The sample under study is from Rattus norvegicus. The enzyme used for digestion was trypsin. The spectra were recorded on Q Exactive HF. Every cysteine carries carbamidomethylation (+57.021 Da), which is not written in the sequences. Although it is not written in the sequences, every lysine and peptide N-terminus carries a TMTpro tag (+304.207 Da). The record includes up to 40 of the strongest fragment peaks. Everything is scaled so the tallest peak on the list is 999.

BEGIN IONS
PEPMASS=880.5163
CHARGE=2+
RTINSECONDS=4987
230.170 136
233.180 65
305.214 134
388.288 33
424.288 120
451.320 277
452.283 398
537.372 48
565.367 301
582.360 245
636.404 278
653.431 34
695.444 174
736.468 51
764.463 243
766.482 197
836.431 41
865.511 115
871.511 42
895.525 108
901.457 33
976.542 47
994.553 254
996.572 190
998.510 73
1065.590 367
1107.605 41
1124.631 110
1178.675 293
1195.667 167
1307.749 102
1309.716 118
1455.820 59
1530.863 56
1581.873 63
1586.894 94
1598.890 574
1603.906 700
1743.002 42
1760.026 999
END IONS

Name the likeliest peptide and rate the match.
FLAQTEALMK
Probability: 99%
Runners-up: -

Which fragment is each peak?
mz,ion
451.320,y1
582.360,y2
695.444,y3
766.482,y4
895.525,y5
996.572,y6
1124.631,y7
1195.667,y8
452.283,b1
565.367,b2
636.404,b3
764.463,b4
865.511,b5
994.553,b6
1065.590,b7
1178.675,b8
1309.716,b9
1107.605,y7-NH3
976.542,b6-H2O
424.288,a1
537.372,a2
736.468,a4
871.511,p-H2O 2+
1760.026,p
305.214,whole tag

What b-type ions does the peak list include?
b1, b2, b3, b4, b5, b6, b7, b8 and b9.